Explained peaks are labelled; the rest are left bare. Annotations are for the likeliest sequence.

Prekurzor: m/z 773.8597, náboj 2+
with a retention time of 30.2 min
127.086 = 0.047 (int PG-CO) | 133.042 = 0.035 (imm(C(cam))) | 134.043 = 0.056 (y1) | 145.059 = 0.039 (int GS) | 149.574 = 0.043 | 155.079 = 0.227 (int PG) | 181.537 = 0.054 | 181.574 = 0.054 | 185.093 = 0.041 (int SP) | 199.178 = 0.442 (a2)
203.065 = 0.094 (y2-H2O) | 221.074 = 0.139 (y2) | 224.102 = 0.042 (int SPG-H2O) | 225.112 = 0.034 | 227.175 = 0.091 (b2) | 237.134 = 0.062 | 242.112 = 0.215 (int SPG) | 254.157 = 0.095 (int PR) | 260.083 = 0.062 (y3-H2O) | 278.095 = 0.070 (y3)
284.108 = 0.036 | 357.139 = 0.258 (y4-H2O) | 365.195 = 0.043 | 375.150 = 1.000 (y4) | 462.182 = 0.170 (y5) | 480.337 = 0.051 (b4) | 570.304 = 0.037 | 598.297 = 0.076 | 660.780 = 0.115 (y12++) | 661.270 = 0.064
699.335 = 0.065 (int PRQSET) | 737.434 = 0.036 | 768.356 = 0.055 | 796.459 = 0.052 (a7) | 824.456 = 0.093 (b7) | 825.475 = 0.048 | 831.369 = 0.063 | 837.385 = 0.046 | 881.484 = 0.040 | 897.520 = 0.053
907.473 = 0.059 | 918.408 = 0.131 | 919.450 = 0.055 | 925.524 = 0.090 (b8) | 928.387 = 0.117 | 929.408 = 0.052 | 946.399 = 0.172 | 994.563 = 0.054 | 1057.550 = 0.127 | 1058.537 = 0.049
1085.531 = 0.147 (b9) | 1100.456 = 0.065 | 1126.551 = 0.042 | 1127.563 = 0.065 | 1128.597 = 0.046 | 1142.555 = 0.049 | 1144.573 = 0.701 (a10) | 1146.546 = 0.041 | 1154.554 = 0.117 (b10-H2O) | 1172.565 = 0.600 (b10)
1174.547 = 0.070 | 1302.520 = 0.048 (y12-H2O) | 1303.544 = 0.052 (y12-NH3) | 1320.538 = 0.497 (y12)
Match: LIPRQSETC(+57.02)SPGSD
Posterior probability: 0.99
Molecular formula: C62H103N19O25S
Theoretical neutral mass: 1545.7093 Da
Mass error: -2.9 ppm
Explained intensity: 74%
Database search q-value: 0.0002

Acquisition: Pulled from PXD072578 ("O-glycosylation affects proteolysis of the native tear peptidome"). Sample from Homo sapiens. Experimental condition: material: tear fluid; extract: endogenous peptides (10 kDa filtrate). Proteolytic digestion was not part of the sample preparation. MS/MS on Orbitrap Eclipse, fragmentation by HCD.